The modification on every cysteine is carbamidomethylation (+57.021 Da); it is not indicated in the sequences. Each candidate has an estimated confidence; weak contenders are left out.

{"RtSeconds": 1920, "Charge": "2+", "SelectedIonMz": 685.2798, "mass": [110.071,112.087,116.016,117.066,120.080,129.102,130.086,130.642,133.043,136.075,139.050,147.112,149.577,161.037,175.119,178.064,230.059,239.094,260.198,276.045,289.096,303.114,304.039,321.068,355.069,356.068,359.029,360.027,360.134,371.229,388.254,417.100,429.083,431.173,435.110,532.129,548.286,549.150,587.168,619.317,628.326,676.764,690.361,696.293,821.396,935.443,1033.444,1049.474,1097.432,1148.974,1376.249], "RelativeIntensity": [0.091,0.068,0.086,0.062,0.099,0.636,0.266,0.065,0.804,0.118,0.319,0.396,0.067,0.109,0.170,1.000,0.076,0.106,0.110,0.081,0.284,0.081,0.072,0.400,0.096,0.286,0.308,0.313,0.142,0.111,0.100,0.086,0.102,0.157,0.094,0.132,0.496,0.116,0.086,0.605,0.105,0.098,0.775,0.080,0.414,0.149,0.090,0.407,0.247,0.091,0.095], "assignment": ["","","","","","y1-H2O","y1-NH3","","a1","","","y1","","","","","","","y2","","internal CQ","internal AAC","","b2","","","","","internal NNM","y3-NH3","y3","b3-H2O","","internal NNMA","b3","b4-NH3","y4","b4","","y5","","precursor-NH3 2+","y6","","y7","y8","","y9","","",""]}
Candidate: CCNNMAACQLK (99%)
PTMs: only the fixed ones
Monoisotopic mass: 1368.5407 Da
Matched intensity: 60%
Bonds covered: 9 of 10
Protein match: peptidylprolyl isomerase (MEDL_14787, A0A8S3QSY8)
Position in protein: 419-429
Organism: Mytilus edulis
Residues the ladder does not order: none

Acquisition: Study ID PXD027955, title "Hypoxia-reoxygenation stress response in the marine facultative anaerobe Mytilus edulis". Sample organism: Mytilus edulis. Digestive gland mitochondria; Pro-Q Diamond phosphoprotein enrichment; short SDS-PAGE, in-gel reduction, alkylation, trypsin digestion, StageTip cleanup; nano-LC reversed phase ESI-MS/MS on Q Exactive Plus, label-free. Sample conditions: material: digestive gland mitochondria; extract: phosphoprotein enrichment; treatment: normoxic control. Enzyme used for proteolysis: trypsin.